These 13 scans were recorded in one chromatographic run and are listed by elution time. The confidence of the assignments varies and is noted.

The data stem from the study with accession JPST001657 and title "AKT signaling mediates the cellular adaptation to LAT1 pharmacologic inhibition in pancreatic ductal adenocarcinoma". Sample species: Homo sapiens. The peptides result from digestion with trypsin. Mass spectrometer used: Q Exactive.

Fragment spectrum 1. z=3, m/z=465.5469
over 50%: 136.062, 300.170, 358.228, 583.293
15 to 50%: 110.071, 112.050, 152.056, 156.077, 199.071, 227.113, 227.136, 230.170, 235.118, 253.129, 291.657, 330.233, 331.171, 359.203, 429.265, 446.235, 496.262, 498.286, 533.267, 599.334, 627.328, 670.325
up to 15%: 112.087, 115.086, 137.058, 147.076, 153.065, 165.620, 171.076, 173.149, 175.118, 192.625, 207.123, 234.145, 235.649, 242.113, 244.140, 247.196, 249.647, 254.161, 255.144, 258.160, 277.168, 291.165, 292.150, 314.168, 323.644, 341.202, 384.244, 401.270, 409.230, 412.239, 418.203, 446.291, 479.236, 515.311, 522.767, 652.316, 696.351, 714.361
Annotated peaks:
* 156.077 = y1+
* 253.129 = y2+
* 409.230 = y3+
* 496.262 = y4+
* 583.293 = y5+
* 292.150 = y5++
* 670.325 = y6+
* 358.228 = b1+
* 429.265 = b2+
* 235.118 = y2-H2O+
* 479.236 = y4-NH3+
* 652.316 = y6-H2O+
* 412.239 = b2-NH3+
* 498.286 = b3-H3PO4+
* 627.328 = b4-H3PO4+
* 714.361 = b5-H3PO4+
* 522.767 = b8-H3PO4++
* 330.233 = a1+
* 401.270 = a2+
* 244.140 = int SR
* 254.161 = int RP
* 331.171 = int SSR
* 418.203 = int SSSR
* 110.071 = Imm-H
* 112.087 = Imm-R-NH3
* 230.170 = whole tag
Putative peptide: [+229.1629]-QAS[+79.9663]ESSSRPH
Confidence in the match: 99%
Lower-ranked matches: none

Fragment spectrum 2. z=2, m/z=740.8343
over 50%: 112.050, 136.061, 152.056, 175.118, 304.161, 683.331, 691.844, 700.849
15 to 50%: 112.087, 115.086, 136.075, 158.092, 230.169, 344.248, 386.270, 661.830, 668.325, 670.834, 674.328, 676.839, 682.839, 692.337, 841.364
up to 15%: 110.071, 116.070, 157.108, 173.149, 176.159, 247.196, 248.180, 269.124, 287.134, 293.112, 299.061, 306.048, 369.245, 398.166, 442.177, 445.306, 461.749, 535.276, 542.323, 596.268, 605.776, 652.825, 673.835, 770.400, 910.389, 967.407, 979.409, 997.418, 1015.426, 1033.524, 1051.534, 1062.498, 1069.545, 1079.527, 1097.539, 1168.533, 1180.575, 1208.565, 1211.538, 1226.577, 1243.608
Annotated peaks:
* 175.118 = y1+
* 304.161 = y2+
* 596.268 = y4+
* 841.364 = y7+
* 386.270 = b1+
* 157.108 = y1-H2O+
* 158.092 = y1-NH3+
* 287.134 = y2-NH3+
* 910.389 = y8-H3PO4+
* 997.418 = y9-H3PO4+
* 542.323 = b3-H3PO4+
* 1079.527 = b8-H3PO4+
* 1208.565 = b9-H3PO4+
* 445.306 = a2+
* 691.844 = prec-H3PO4++
* 112.087 = Imm-R-NH3
* 136.075 = Imm-Y
* 230.169 = whole tag
Putative peptide: [+229.1629]-RSS[+79.9663]TGSYEER
Confidence in the match: 90%
Lower-ranked matches: [+229.1629]-RS[+79.9663]STGSYEER, 5%
Same sequence; the site is what is uncertain.

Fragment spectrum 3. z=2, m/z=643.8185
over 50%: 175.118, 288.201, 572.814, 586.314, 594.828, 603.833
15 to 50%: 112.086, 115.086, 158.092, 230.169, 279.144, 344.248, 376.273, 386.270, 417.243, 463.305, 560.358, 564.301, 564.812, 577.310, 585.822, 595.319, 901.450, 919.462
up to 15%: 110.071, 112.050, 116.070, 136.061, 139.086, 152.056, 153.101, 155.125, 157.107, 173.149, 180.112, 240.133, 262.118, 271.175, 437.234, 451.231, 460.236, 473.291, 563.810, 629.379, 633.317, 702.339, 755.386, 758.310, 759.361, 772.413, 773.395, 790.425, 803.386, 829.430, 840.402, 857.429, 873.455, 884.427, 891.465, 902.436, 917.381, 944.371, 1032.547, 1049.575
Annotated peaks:
* 175.118 = y1+
* 288.201 = y2+
* 417.243 = y3+
* 633.317 = y5+
* 386.270 = b1+
* 157.107 = y1-H2O+
* 158.092 = y1-NH3+
* 271.175 = y2-NH3+
* 702.339 = y6-H3PO4+
* 803.386 = y7-H3PO4+
* 772.413 = b5-H3PO4+
* 901.450 = b6-H3PO4+
* 451.231 = b6-H3PO4++
* 594.828 = prec-H3PO4++
* 112.086 = Imm-R-NH3
* 230.169 = whole tag
Putative peptide: [+229.1629]-RTS[+79.9663]SEELR
Confidence in the match: 80%
Lower-ranked matches: [+229.1629]-RT[+79.9663]SSEELR, 10%; [+229.1629]-RTSS[+79.9663]EELR, 5%
Same sequence; the site is what is uncertain.

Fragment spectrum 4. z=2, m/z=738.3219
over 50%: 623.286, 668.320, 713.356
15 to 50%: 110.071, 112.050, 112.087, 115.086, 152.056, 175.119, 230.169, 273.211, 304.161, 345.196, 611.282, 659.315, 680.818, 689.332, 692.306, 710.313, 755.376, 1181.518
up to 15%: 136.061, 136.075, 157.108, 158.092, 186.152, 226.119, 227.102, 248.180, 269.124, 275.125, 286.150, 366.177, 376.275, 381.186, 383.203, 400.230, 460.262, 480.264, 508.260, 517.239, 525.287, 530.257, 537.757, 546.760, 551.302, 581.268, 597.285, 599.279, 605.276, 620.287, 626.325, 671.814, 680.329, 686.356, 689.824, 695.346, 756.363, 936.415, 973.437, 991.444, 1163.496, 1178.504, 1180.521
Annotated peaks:
* 175.119 = y1+
* 304.161 = y2+
* 460.262 = y3+
* 686.356 = y5+
* 345.196 = b1+
* 508.260 = b2+
* 623.286 = b3+
* 157.108 = y1-H2O+
* 158.092 = y1-NH3+
* 286.150 = y2-H2O+
* 755.376 = y6-H3PO4+
* 517.239 = y8-H3PO4++
* 605.276 = b3-H2O+
* 692.306 = b4-H3PO4+
* 537.757 = b7-H3PO4++
* 480.264 = a2+
* 689.332 = prec-H3PO4++
* 383.203 = int PER
* 112.087 = Imm-R-NH3
* 136.075 = Imm-Y
* 230.169 = whole tag
Putative peptide: [+229.1629]-DYDS[+79.9663]PERER
Confidence in the match: 99%
Lower-ranked matches: none

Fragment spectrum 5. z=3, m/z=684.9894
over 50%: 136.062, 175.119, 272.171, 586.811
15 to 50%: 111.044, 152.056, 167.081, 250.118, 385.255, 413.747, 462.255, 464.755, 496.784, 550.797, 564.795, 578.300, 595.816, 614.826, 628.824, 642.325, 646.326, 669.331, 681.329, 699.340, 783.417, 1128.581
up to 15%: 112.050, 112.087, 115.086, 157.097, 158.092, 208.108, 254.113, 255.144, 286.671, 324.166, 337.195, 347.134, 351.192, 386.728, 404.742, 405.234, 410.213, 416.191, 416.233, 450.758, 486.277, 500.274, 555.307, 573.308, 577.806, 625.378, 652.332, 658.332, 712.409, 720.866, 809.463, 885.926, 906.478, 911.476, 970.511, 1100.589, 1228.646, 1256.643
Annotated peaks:
* 175.119 = y1+
* 272.171 = y2+
* 416.233 = b2+
* 286.671 = b3++
* 351.192 = b4++
* 464.755 = b6++
* 500.274 = b7++
* 1128.581 = b8+
* 564.795 = b8++
* 1256.643 = b9+
* 628.824 = b9++
* 720.866 = b11++
* 158.092 = y1-NH3+
* 255.144 = y2-NH3+
* 699.340 = y7-H3PO4+
* 555.307 = b3-NH3+
* 783.417 = b5-NH3+
* 911.476 = b6-NH3+
* 1100.589 = a8+
* 1228.646 = a9+
* 652.332 = prec-H3PO4+++
* 112.087 = Imm-R-NH3
Putative peptide: [+229.1629]-ADREVQAEQPSSSS[+79.9663]PR
Confidence in the match: 80%
Lower-ranked matches: [+229.1629]-ADREVQAEQPSS[+79.9663]SSPR, 10%; [+229.1629]-ADREVQAEQPSSS[+79.9663]SPR, 5%
Same sequence; the site is what is uncertain.

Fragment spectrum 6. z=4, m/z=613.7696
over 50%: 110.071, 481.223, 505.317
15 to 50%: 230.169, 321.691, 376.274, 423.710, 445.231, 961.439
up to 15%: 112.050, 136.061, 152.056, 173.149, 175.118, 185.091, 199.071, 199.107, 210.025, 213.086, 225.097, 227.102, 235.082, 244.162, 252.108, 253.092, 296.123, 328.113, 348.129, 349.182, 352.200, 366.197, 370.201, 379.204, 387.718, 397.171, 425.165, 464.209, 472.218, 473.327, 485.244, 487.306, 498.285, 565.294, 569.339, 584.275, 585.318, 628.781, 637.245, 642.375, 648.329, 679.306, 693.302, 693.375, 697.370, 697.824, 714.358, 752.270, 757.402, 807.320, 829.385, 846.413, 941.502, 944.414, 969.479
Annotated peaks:
* 376.274 = y1+
* 505.317 = y2+
* 642.375 = y3+
* 321.691 = y3++
* 757.402 = y4+
* 379.204 = y4++
* 969.479 = y6+
* 485.244 = y6++
* 366.197 = b4++
* 846.413 = b5+
* 423.710 = b5++
* 961.439 = b6+
* 481.223 = b6++
* 487.306 = y2-H2O+
* 370.201 = y4-H2O++
* 584.275 = y8-H3PO4++
* 498.285 = b2-NH3+
* 585.318 = b3-NH3+
* 714.358 = b4-NH3+
* 829.385 = b5-NH3+
* 944.414 = b6-NH3+
* 472.218 = b6-H2O++
* 628.781 = b9-H3PO4++
* 693.302 = b10-H3PO4++
* 185.091 = int DP-CO
* 199.107 = int PE-CO
* 213.086 = int DP
* 225.097 = int DH-CO
* 227.102 = int PE
* 253.092 = int DH
* 328.113 = int DDP
* 110.071 = Imm-H
* 230.169 = whole tag
Putative peptide: [+229.1629]-RESEDDPES[+79.9663]EPDDHEK[+229.1629]
Confidence in the match: 99%
Lower-ranked matches: none

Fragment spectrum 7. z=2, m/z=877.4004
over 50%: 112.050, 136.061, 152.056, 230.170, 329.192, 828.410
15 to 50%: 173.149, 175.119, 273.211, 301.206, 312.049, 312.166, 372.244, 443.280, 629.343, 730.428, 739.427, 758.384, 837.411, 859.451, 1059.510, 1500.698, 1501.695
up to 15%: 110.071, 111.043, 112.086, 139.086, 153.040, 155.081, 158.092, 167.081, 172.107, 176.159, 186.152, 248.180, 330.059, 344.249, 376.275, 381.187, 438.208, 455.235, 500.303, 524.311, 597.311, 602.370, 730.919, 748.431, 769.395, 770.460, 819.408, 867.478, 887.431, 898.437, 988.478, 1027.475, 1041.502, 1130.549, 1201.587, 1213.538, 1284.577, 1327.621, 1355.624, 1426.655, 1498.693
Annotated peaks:
* 175.119 = y1+
* 329.192 = y3+
* 301.206 = b1+
* 372.244 = b2+
* 443.280 = b3+
* 500.303 = b4+
* 629.343 = b5+
* 758.384 = b6+
* 887.431 = b7+
* 988.478 = b8+
* 1059.510 = b9+
* 1130.549 = b10+
* 1201.587 = b11+
* 158.092 = y1-NH3+
* 312.166 = y3-NH3+
* 455.235 = y5-H3PO4+
* 597.311 = y7-H3PO4+
* 769.395 = y9-H3PO4+
* 898.437 = y10-H3PO4+
* 1027.475 = y11-H3PO4+
* 1213.538 = y13-H3PO4+
* 1284.577 = y14-H3PO4+
* 1355.624 = y15-H3PO4+
* 1041.502 = b9-H2O+
* 1327.621 = b13-H3PO4+
* 273.211 = a1+
* 344.249 = a2+
* 828.410 = prec-H3PO4++
* 155.081 = int PG
* 112.086 = Imm-R-NH3
* 230.170 = whole tag
Putative peptide: [+229.1629]-AAAGEEETAAAGS[+79.9663]PGR
Confidence in the match: 99%
Lower-ranked matches: none

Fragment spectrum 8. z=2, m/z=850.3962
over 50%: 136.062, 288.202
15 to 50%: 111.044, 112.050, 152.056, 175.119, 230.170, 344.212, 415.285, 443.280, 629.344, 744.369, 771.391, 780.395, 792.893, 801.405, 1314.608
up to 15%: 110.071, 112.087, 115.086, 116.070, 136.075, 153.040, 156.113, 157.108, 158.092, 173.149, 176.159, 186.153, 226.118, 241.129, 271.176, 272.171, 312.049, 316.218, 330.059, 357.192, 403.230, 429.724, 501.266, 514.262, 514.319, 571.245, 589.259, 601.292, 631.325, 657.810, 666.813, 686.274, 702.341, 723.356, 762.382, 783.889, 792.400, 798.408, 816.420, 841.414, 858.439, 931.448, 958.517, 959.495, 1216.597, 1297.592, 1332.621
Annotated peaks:
* 175.119 = y1+
* 288.202 = y2+
* 403.230 = y3+
* 344.212 = b1+
* 443.280 = b2+
* 514.319 = b3+
* 629.344 = b4+
* 744.369 = b5+
* 501.266 = b7++
* 157.108 = y1-H2O+
* 158.092 = y1-NH3+
* 271.176 = y2-NH3+
* 514.262 = y4-H2O+
* 601.292 = y5-H3PO4+
* 858.439 = y7-H3PO4+
* 429.724 = y7-H3PO4++
* 1314.608 = b10-H3PO4+
* 657.810 = b10-H3PO4++
* 316.218 = a1+
* 415.285 = a2+
* 801.405 = prec-H3PO4++
* 112.087 = Imm-R-NH3
* 230.170 = whole tag
Putative peptide: [+229.1629]-NVADDTRS[+79.9663]EDLR
Confidence in the match: 95%
Lower-ranked matches: none

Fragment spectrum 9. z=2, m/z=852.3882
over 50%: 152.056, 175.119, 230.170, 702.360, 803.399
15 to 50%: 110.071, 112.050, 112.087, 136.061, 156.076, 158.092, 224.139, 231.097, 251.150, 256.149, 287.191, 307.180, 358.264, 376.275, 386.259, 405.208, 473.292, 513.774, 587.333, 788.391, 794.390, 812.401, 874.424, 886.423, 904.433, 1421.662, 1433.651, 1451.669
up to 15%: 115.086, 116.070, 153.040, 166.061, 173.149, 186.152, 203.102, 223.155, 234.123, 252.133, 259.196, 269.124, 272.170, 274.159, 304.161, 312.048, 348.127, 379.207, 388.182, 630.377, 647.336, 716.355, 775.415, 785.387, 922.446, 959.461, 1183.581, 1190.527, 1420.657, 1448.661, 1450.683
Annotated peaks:
* 175.119 = y1+
* 304.161 = y2+
* 405.208 = y3+
* 647.336 = y5+
* 287.191 = b1+
* 386.259 = b2+
* 473.292 = b3+
* 587.333 = b4+
* 702.360 = b5+
* 158.092 = y1-NH3+
* 388.182 = y3-NH3+
* 716.355 = y6-H3PO4+
* 904.433 = y8-H3PO4+
* 959.461 = b8-H3PO4+
* 259.196 = a1+
* 358.264 = a2+
* 112.087 = Imm-R-NH3
* 230.170 = whole tag
Putative peptide: [+229.1629]-GVSNDTSS[+79.9663]LETER
Confidence in the match: 95%
Lower-ranked matches: none

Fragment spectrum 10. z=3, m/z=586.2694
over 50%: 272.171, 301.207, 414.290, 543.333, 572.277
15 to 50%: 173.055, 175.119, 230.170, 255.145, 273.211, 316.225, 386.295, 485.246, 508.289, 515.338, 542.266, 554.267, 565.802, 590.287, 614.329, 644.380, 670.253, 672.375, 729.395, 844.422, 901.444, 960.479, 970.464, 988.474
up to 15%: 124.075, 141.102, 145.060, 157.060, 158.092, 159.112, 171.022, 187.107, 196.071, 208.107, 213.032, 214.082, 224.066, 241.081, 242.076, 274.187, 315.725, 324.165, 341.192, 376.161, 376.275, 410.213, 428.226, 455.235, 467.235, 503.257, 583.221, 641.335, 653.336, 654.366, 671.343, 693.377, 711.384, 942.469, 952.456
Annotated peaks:
* 175.119 = y1+
* 272.171 = y2+
* 583.221 = y5+
* 670.253 = y6+
* 301.207 = b1+
* 414.290 = b2+
* 543.333 = b3+
* 672.375 = b4+
* 729.395 = b5+
* 844.422 = b6+
* 901.444 = b7+
* 988.474 = b8+
* 158.092 = y1-NH3+
* 255.145 = y2-NH3+
* 341.192 = y3-H3PO4+
* 428.226 = y4-H3PO4+
* 485.246 = y5-H3PO4+
* 572.277 = y6-H3PO4+
* 671.343 = y7-H3PO4+
* 376.161 = y7-H2O++
* 654.366 = b4-H2O+
* 711.384 = b5-H2O+
* 970.464 = b8-H2O+
* 273.211 = a1+
* 386.295 = a2+
* 515.338 = a3+
* 644.380 = a4+
* 960.479 = a8+
* 145.060 = int GS
* 159.112 = int SV-CO
* 173.055 = int GD
* 187.107 = int SV
* 230.170 = whole tag
Putative peptide: [+229.1629]-ALEEGDGSVSGSS[+79.9663]PR
Confidence in the match: 98%
Lower-ranked matches: none

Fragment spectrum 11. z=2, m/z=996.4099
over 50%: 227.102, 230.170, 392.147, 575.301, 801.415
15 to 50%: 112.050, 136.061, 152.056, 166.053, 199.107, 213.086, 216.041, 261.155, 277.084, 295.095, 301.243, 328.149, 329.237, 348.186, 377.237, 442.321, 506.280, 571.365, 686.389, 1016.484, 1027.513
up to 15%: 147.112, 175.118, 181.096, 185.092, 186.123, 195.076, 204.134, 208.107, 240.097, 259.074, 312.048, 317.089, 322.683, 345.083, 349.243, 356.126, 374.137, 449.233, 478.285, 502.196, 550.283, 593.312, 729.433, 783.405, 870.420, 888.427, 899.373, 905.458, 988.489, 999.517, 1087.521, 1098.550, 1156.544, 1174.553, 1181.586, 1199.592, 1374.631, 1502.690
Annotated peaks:
* 166.053 = y1+
* 295.095 = y2+
* 392.147 = y3+
* 377.237 = b1+
* 506.280 = b2+
* 899.373 = b5+
* 277.084 = y2-H2O+
* 328.149 = y3-CH4SO+
* 374.137 = y3-H2O+
* 502.196 = y4-H2O+
* 575.301 = b3-H3PO4+
* 888.427 = b6-H3PO4+
* 1016.484 = b7-H3PO4+
* 1087.521 = b8-H3PO4+
* 1174.553 = b9-H3PO4+
* 1374.631 = b11-H3PO4+
* 1502.690 = b12-H3PO4+
* 349.243 = a1+
* 478.285 = a2+
* 230.170 = whole tag
Putative peptide: [+229.1629]-FES[+79.9663]PESQASAEQPEM[+15.9949]
Confidence in the match: 90%
Lower-ranked matches: [+229.1629]-FESPES[+79.9663]QASAEQPEM[+15.9949], 10%
Same sequence; the site is what is uncertain.

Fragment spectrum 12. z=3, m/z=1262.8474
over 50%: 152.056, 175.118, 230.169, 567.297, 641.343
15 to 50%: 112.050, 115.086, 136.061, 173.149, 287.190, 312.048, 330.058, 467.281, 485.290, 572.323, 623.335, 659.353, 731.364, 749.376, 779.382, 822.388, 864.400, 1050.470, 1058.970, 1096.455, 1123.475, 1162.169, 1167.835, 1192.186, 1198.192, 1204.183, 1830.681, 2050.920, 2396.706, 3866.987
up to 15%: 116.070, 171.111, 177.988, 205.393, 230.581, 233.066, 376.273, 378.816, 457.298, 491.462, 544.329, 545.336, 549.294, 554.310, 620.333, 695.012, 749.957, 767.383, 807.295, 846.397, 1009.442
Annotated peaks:
* 175.118 = y1+
* 549.294 = y5+
* 620.333 = y6+
* 749.376 = y7+
* 864.400 = y8+
* 567.297 = y10++
* 287.190 = b1+
* 485.290 = b3+
* 572.323 = b4+
* 731.364 = y7-H2O+
* 846.397 = y8-H2O+
* 467.281 = b3-H2O+
* 554.310 = b4-H2O+
* 641.343 = b5-H3PO4+
* 457.298 = a3+
* 544.329 = a4+
* 230.169 = whole tag
Putative peptide: [+229.1629]-GPTSS[+79.9663]PC[+57.0215]EEEGDEGEEDRTS[+79.9663]DLRDEASSVTR
Confidence in the match: 45%
Lower-ranked matches: [+229.1629]-GPTSS[+79.9663]PC[+57.0215]EEEGDEGEEDRT[+79.9663]SDLRDEASSVTR, 35%; [+229.1629]-GPTSSPC[+57.0215]EEEGDEGEEDRT[+79.9663]S[+79.9663]DLRDEASSVTR, 5%
Same sequence; the site is what is uncertain.

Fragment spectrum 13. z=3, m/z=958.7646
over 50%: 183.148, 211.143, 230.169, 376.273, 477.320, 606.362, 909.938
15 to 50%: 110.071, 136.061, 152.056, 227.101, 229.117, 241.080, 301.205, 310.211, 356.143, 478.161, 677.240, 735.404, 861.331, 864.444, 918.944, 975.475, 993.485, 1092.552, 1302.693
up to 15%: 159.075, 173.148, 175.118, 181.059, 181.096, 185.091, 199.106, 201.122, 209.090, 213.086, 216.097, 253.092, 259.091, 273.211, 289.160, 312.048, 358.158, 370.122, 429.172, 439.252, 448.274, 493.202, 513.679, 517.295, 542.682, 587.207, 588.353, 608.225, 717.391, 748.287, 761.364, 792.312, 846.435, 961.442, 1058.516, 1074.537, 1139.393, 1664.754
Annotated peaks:
* 376.273 = y1+
* 477.320 = y2+
* 606.362 = y3+
* 735.404 = y4+
* 864.444 = y5+
* 993.485 = y6+
* 1092.552 = y7+
* 1302.693 = y9+
* 185.091 = b2+
* 792.312 = b7+
* 588.353 = y3-H2O+
* 717.391 = y4-H2O+
* 846.435 = y5-H2O+
* 975.475 = y6-H2O+
* 1074.537 = y7-H2O+
* 861.331 = b8-H3PO4+
* 1139.393 = b10-H2O+
* 310.211 = int PIV
* 356.143 = int PEE
* 358.158 = int VEE
* 439.252 = int PIVE
* 493.202 = int PEEH
* 608.225 = int PEEHD
* 110.071 = Imm-H
* 230.169 = whole tag
Putative peptide: [+42.0106]-AAPEEHDS[+79.9663]PTEASQPIVEEEETK[+229.1629]
Confidence in the match: 98%
Lower-ranked matches: none